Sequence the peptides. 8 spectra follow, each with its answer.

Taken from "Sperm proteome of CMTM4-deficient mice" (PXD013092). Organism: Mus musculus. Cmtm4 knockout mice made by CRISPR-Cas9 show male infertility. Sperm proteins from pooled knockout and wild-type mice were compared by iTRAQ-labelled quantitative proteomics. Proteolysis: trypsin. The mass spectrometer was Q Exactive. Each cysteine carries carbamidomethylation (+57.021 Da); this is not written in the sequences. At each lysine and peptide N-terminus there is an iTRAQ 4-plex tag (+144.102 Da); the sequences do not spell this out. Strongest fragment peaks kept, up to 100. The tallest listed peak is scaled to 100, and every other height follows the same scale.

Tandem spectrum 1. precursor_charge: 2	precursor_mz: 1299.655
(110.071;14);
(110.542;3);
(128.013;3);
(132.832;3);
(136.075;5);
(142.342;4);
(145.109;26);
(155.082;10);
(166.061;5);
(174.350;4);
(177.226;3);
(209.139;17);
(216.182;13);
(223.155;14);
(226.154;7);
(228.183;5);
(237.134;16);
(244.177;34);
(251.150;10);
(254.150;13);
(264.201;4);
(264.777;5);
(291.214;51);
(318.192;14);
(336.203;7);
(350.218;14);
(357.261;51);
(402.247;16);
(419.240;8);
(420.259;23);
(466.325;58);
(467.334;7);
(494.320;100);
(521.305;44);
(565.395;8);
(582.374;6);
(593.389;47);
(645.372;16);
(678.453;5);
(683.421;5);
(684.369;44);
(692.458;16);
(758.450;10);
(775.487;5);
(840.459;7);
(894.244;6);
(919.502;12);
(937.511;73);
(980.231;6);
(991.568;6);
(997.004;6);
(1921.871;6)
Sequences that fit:
1. VIHVVTSEMDNYEPGVYTEK	0.99
Neutral mass: 2597.295 Da
Identified fragments:
mz,ion
110.071,imm H
136.075,imm Y
145.109,cleaved tag
155.082,int PG
209.139,int HV-CO
216.182,a1
223.155,int IH-CO
237.134,int HV
244.177,b1
251.150,int IH
254.150,int PGV
291.214,y1
336.203,int HVV
350.218,int IHV
357.261,b2
402.247,y2-H2O
420.259,y2
466.325,a3
494.320,b3
521.305,y3
565.395,a4
593.389,b4
684.369,y4
692.458,b5
775.487,b6-H2O
840.459,y6
919.502,y7-H2O
937.511,y7
991.568,b8-H2O

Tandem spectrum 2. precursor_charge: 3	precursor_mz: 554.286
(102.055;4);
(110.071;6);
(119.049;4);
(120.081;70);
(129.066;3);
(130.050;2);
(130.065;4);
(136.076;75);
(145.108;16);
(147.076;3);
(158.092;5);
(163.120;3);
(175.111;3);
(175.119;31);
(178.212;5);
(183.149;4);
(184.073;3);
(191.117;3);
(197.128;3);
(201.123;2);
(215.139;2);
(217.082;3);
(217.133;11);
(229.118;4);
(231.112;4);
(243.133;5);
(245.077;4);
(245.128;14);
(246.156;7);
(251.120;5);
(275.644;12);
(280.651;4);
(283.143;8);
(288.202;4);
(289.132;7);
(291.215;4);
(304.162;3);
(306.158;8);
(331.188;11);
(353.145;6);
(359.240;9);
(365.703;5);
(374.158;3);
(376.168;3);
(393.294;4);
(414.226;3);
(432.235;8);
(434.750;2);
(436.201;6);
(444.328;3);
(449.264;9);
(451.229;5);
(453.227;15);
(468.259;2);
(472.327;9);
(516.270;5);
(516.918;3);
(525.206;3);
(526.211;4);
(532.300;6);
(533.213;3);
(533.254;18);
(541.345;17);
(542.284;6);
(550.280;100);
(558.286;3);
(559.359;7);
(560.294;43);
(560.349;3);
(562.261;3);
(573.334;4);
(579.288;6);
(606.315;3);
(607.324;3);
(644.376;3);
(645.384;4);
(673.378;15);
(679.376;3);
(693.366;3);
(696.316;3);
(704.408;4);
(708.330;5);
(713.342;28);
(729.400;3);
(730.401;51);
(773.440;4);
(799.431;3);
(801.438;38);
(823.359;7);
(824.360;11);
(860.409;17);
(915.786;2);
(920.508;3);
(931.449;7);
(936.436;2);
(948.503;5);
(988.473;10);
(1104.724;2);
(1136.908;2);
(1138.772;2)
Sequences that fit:
1. WTQLGAFYPFMR	0.99
Neutral mass: 1659.836 Da
Identified fragments:
mz,ion
120.081,imm F
129.066,int GA
136.076,imm Y
145.108,cleaved tag
158.092,y1-NH3
175.119,y1
217.133,int PF-CO
245.128,int PF
275.644,y4 2+
289.132,y2-NH3
306.158,y2
331.188,b1
376.168,int PFM
414.226,b2-H2O
432.235,b2
436.201,y3-NH3
453.227,y3
532.300,a3
533.254,y4-NH3
542.284,b3-H2O
550.280,y4
560.294,b3
645.384,a4
673.378,b4
696.316,y5-NH3
713.342,y5
730.401,b5
773.440,a6
801.438,b6
860.409,y6
920.508,a7
931.449,y7
948.503,b7
988.473,y8

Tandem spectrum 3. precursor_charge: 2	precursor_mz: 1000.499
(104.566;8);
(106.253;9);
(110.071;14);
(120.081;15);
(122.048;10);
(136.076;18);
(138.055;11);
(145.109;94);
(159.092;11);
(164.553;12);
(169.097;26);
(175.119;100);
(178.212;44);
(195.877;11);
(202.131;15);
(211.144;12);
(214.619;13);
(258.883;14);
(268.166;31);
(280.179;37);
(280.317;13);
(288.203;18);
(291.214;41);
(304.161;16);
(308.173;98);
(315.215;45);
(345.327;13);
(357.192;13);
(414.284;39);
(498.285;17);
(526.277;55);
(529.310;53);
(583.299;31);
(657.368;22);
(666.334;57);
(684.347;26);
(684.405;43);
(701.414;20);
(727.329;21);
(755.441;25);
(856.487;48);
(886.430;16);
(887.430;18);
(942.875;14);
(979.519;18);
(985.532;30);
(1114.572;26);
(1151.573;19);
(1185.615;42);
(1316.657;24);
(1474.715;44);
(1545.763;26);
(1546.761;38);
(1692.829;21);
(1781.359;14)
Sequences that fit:
1. YFAGTMAEETAPAVLER	0.99
Neutral mass: 1998.983 Da
Identified fragments:
mz,ion
120.081,imm F
136.076,imm Y
145.109,cleaved tag
169.097,int AP
175.119,y1
268.166,int PAV
280.179,a1
304.161,y2
308.173,b1
498.285,a3
526.277,b3
583.299,b4
666.334,b5-H2O
684.347,b5
684.405,y6
755.441,y7
856.487,y8
886.430,b7
887.430,b7 iso1
985.532,y9
1114.572,y10
1185.615,y11
1316.657,y12
1474.715,y14
1545.763,y15
1546.761,y15 iso1
1692.829,y16

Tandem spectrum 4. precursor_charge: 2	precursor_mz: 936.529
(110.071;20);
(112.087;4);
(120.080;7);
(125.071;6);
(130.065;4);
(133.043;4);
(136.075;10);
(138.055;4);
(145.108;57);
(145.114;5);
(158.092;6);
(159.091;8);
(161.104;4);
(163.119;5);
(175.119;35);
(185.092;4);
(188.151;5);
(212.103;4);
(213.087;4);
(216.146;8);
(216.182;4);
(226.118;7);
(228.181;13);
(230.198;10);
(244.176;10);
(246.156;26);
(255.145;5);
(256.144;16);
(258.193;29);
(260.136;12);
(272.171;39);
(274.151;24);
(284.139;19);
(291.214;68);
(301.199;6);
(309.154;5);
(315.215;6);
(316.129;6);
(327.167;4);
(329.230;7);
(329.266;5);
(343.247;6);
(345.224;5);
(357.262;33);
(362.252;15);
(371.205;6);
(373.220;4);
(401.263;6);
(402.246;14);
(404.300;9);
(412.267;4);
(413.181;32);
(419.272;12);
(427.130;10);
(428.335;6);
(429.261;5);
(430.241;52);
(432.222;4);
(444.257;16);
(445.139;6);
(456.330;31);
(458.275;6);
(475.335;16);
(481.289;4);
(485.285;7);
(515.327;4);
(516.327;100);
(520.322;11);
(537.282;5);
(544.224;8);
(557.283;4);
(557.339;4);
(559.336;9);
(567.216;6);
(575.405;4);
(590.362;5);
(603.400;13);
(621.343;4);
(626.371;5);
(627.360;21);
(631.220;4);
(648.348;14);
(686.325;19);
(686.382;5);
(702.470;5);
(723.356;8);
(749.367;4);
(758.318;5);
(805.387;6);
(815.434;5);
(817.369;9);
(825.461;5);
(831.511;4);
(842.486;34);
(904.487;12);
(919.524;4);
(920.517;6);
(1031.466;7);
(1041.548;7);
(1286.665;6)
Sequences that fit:
1. LVVFVEHGQEDLKA	0.99
Neutral mass: 1871.043 Da
Identified fragments:
mz,ion
110.071,imm H
120.080,imm F
145.108,cleaved tag
230.198,a1
258.193,b1
329.266,a2
345.224,y2-NH3
357.262,b2
362.252,y2
428.335,a3
456.330,b3
475.335,y3
575.405,a4
590.362,y4
603.400,b4
702.470,b5
831.511,b6
904.487,y7
1041.548,y8

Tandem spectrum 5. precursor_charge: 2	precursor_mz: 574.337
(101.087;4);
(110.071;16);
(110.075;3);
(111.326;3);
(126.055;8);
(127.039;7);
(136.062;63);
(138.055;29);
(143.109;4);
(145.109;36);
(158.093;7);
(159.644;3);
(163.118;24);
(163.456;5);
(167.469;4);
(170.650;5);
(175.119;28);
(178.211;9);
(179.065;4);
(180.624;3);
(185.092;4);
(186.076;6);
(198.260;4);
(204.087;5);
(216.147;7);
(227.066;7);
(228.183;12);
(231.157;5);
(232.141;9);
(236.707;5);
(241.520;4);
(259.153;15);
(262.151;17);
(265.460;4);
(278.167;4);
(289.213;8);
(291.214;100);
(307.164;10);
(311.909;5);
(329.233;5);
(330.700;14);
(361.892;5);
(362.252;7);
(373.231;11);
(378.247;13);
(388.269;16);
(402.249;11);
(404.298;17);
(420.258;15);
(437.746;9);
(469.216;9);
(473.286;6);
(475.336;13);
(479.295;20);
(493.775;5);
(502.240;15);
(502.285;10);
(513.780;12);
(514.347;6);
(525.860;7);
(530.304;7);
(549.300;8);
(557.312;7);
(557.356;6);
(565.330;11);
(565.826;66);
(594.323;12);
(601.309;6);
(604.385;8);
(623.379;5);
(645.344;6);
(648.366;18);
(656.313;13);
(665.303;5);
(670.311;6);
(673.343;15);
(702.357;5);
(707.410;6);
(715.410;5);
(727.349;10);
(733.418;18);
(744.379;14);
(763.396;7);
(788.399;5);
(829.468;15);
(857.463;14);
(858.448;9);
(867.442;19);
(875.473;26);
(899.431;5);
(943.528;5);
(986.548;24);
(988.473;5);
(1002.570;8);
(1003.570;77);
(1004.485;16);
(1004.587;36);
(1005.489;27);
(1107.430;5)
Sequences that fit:
1. NREEAIK	0.99
Neutral mass: 1146.659 Da
Identified fragments:
mz,ion
145.109,cleaved tag
231.157,a1
259.153,b1
291.214,y1
404.298,y2
475.336,y3
565.330,precursor-H2O 2+
565.826,precursor-NH3 2+
604.385,y4
645.344,a4
656.313,b4-NH3
673.343,b4
715.410,y5-H2O
727.349,b5-NH3
733.418,y5
744.379,b5
829.468,a6
857.463,b6

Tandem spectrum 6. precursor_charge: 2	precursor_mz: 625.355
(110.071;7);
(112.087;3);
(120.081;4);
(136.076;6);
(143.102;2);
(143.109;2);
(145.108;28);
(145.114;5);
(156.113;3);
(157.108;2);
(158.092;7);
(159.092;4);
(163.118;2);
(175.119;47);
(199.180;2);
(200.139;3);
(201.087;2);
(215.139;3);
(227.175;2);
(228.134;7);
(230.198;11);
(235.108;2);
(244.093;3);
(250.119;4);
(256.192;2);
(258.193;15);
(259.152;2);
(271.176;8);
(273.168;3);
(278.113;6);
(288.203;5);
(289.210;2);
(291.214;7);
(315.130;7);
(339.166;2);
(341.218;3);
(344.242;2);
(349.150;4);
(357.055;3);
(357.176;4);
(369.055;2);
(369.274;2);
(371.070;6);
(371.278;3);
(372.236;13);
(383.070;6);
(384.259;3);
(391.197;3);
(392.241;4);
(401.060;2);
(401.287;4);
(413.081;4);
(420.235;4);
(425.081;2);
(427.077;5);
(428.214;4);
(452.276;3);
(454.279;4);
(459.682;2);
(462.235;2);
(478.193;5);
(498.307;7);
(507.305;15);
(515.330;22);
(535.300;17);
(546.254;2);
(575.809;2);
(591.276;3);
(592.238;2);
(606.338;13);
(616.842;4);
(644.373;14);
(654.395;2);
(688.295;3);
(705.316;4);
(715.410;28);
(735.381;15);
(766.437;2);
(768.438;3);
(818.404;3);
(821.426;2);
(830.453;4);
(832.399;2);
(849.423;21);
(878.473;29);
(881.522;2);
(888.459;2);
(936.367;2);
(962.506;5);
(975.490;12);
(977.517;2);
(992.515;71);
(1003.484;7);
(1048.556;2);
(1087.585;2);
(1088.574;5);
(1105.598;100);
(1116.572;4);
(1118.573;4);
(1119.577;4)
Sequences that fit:
1. LNYAENLLR	0.99
Neutral mass: 1248.695 Da
Identified fragments:
mz,ion
112.087,imm R-NH3
136.076,imm Y
145.108,cleaved tag
157.108,y1-H2O
158.092,y1-NH3
175.119,y1
199.180,int LL-CO
200.139,int NL-CO
201.087,int AE
227.175,int LL
228.134,int NL
230.198,a1
235.108,int YA
244.093,int EN
250.119,int NY-CO
258.193,b1
271.176,y2-NH3
278.113,int NY
288.203,y2
315.130,int AEN
339.166,int ENL-H2O
341.218,int NLL
344.242,a2
349.150,int NYA
357.176,int ENL
372.236,b2
384.259,y3-NH3
401.287,y3
428.214,int AENL
478.193,int NYAE
498.307,y4-NH3
507.305,a3
515.330,y4
535.300,b3
606.338,b4
616.842,precursor-NH3 2+
644.373,y5
715.410,y6
735.381,b5
821.426,a6
832.399,b6-NH3
849.423,b6
878.473,y7
962.506,b7
975.490,y8-NH3
992.515,y8

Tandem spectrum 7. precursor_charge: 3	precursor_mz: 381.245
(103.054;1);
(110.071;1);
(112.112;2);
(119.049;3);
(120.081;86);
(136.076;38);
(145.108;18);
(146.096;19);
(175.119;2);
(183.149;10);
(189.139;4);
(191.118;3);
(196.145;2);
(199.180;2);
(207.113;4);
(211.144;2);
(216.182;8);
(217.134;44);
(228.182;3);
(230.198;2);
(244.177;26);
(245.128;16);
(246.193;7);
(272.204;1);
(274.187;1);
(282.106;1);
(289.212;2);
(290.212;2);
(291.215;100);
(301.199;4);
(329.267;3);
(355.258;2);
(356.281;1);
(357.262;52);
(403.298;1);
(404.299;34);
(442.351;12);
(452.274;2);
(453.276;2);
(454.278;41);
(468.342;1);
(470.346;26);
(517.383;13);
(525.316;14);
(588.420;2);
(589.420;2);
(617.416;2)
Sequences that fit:
1. VLIFAYK	0.99
Neutral mass: 1140.713 Da
Identified fragments:
mz,ion
120.081,imm F
136.076,imm Y
145.108,cleaved tag
216.182,a1
244.177,b1
274.187,y1-NH3
291.215,y1
329.267,a2
357.262,b2
442.351,a3
454.278,y2
470.346,b3
525.316,y3
589.420,a4
617.416,b4

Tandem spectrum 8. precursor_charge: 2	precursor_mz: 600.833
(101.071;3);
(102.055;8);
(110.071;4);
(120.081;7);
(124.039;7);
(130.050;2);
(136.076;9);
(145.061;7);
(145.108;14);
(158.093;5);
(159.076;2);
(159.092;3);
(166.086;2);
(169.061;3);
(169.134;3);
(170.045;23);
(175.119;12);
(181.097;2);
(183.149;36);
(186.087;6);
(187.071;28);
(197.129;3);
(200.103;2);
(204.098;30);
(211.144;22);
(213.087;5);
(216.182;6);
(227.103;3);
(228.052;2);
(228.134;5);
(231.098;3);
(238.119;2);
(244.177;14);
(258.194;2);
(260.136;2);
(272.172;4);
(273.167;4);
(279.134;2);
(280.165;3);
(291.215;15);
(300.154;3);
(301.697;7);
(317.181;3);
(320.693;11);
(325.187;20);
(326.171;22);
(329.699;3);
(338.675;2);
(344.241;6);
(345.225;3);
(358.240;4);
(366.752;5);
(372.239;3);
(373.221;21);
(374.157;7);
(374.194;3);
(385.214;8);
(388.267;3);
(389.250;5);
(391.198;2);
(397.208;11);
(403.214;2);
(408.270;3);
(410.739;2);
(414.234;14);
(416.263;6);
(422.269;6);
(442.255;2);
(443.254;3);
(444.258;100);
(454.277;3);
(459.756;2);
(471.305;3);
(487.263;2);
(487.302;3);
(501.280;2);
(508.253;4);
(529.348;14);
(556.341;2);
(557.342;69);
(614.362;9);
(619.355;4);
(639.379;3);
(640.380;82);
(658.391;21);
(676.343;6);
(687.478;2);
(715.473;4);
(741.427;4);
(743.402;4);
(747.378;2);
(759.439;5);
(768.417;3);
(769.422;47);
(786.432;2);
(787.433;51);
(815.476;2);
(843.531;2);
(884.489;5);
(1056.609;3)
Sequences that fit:
1. VEALTEPLNA	0.99
Neutral mass: 1199.651 Da
Identified fragments:
mz,ion
102.055,imm E
145.108,cleaved tag
183.149,int PL-CO
186.087,y2-H2O
187.071,y2-NH3
204.098,y2
211.144,int PL
213.087,int TE-H2O
216.182,a1
227.103,int EP
228.134,int LN
231.098,int TE
244.177,b1
300.154,y3-NH3
317.181,y3
325.187,int PLN
345.225,a2
373.221,b2
397.208,y4-NH3
414.234,y4
416.263,a3
444.258,b3
529.348,a4
557.342,b4
640.380,b5-H2O
658.391,b5
759.439,a6
769.422,b6-H2O
787.433,b6
884.489,b7